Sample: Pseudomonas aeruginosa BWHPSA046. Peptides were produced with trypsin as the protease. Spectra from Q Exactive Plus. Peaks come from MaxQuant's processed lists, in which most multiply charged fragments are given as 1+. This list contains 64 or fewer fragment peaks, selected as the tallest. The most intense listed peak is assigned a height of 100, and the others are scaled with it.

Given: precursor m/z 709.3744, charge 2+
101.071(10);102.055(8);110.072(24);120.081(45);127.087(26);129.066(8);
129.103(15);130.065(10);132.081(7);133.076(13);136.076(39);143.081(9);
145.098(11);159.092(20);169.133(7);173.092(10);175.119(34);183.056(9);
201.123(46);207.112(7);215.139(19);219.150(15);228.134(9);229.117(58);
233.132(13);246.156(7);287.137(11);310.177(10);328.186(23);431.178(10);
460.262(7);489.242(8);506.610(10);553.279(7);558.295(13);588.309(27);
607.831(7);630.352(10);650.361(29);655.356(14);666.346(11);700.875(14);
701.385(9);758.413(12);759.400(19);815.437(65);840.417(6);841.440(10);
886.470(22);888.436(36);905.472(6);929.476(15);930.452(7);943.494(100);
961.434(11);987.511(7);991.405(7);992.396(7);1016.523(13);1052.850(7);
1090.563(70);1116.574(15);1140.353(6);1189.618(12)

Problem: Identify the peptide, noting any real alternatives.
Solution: EVVFGAGGIVENAR (firm)

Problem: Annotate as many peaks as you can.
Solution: 101.071 int GA-CO, 102.055 a1, 120.081 imm(F), 129.066 int GA, 175.119 y1, 201.123 a2, 228.134 int GGI, 229.117 b2, 246.156 y2, 310.177 b3-H2O, 328.186 b3, 489.242 y4, 588.309 y5, 701.385 y6, 758.413 y7, 815.437 y8, 886.470 y9, 943.494 y10, 1090.563 y11, 1189.618 y12

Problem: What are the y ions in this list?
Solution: y1, y2, y4, y5, y6, y7, y8, y9, y10, y11 and y12.

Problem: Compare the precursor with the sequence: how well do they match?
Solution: theoretical_mz=709.3753; error=-1.3 ppm.